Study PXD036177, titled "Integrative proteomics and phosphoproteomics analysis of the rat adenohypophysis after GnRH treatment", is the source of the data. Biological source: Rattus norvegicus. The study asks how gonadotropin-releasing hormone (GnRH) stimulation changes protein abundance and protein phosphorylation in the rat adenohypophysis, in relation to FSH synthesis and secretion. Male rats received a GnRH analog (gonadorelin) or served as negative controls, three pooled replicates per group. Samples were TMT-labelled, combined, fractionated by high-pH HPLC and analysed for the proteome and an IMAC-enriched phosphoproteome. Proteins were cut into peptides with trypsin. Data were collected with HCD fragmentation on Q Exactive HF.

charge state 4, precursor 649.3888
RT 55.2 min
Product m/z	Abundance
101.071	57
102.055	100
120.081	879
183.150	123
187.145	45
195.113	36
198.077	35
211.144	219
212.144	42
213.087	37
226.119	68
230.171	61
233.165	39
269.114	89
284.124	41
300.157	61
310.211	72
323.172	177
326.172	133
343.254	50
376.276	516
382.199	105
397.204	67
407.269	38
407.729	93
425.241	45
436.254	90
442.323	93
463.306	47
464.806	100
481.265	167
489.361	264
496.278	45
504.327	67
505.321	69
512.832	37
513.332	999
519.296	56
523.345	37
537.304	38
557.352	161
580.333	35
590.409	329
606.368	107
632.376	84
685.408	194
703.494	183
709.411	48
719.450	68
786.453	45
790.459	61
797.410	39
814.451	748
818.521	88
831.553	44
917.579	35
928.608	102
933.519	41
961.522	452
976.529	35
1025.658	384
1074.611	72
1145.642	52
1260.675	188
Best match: [+229.1629]-LVDQEFLADPLVPPQLTIK[+229.1629] (prob. 99%)
Modified residues: a TMT 6/10/11-plex tag on the N-terminus and a TMT 6/10/11-plex tag on K19; Theoretical neutral mass: 2593.5137 Da; Mass error: +4.8 ppm; Explained intensity: 83%; Bonds covered: 16 of 18; Taxon: Rattus norvegicus; Measured neutral mass: 2593.526 Da; Order taken from the database: P10-V12
Labelled peaks:
ion	m/z
imm(Q)	101.071
imm(E)	102.055
imm(F)	120.081
PL-CO internal	183.150
PP internal	195.113
PL internal	211.144
DP internal	213.087
PQ internal	226.119
cleaved tag	230.171
ADP internal	284.124
LAD internal	300.157
PLV internal	310.211
PPQ internal	323.172
DPL internal	326.172
b1	343.254
y1	376.276
PLVP internal	407.269
DPLV internal	425.241
PPQL internal	436.254
b2	442.323
y6²⁺	464.806
y2	489.361
y7-H2O²⁺	504.327
y7²⁺	513.332
PPQLT internal	537.304
b3	557.352
y3	590.409
PLVPPQ internal	632.376
b4	685.408
y4	703.494
a5	786.453
b5	814.451
y5	831.553
y6	928.608
b6	961.522
y7	1025.658
b7	1074.611
b8	1145.642
b9	1260.675